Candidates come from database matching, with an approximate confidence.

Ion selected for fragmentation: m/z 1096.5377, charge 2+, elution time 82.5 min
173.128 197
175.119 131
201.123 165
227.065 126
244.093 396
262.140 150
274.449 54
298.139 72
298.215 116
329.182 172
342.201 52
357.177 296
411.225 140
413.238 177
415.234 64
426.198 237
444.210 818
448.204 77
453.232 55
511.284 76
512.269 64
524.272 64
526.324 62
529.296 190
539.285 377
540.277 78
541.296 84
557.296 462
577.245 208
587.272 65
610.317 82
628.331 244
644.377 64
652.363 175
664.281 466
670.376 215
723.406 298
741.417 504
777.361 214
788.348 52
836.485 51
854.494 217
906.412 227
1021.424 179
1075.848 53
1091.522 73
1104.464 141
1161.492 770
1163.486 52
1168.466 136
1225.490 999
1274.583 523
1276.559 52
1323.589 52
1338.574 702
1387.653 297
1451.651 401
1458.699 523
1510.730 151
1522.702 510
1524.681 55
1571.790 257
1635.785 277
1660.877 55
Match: SLQDIIAILGM[Oxidation]DELSEE[Carbamidomethyl]DK
Reliability: fairly high, 85%
Other candidates: something else [very low, 15%]
Formula: C92H154N22O37S
Calculated mass: 2191.0566 Da
Intensity explained: 85%
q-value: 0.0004
Order not fixed by the main ion series: S1-L2, D18-K19
Marked peaks:
a2 173.128
b2 201.123
int(QD) 244.093
y2 262.140
int(IIA) 298.215
b3 329.182
int(DII) 342.201
int(LQD) 357.177
int(DIIA) 413.238
b4-18 426.198
b4 444.210
y3 448.204
a5 529.296
b5-18 539.285
b5 557.296
y4 577.245
b6-18 652.363
y5 664.281
b6 670.376
b7-18 723.406
b7 741.417
y6 777.361
b8-18 836.485
b8 854.494
y7 906.412
y8 1021.424
y9-64 1104.464
y10-64 1161.492
y9 1168.466
y10 1225.490
y11-64 1274.583
y11 1338.574
y12-64 1387.653
y12 1451.651
y13-64 1458.699
y13 1522.702
y14-64 1571.790
y14 1635.785

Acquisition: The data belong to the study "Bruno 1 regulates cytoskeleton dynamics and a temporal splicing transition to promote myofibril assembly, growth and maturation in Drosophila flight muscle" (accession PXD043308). This one is from Drosophila melanogaster. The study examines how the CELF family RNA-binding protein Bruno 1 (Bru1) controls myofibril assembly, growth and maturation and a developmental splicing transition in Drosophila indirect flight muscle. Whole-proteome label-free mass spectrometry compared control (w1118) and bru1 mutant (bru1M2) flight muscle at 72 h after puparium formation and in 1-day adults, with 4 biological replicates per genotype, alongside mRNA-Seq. Dissected flight muscle (30 flies per sample) processed with iST kit (trypsin); peptides separated on 25 cm C18 nanoLC column, 100 min gradient; Q Exactive HF, data-dependent top-10 acquisition, label-free. Recorded for this sample: material: flight muscle. The digest was prepared with trypsin. Instrument: Q Exactive HF, HCD.